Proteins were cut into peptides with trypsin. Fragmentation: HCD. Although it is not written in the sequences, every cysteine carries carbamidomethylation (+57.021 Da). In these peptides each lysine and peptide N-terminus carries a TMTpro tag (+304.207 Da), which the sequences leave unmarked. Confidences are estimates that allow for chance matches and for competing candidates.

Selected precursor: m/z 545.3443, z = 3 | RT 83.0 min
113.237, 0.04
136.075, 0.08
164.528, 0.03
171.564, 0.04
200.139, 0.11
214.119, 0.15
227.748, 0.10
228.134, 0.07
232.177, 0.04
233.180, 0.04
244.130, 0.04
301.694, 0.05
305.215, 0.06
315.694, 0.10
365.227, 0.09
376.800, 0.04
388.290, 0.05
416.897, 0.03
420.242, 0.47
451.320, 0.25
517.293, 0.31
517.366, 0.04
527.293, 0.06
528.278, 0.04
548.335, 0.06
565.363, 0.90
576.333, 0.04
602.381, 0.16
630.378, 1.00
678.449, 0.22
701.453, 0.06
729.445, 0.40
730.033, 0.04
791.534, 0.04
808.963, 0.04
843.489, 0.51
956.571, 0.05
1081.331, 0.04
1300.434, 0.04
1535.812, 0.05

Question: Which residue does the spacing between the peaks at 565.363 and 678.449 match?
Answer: They sit 113.086 apart, and that matches leucine or isoleucine (L/I) (residue mass 113.084).

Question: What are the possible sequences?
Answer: DPLVNLINK
Confidence: very high, 99%

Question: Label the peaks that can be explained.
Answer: [(630.378, "b3"), (565.363, "y2"), (843.489, "b5"), (420.242, "b1"), (729.445, "b4"), (517.293, "b2"), (451.320, "y1"), (678.449, "y3"), (602.381, "a3"), (214.119, "int VN"), (200.139, "int NL-CO"), (228.134, "int NL"), (548.335, "y2-NH3"), (305.215, "cleaved tag"), (701.453, "a4"), (956.571, "b6"), (791.534, "y4")]

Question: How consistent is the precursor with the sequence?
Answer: Calculation gives m/z 545.3426, hence an error of +3.1 ppm.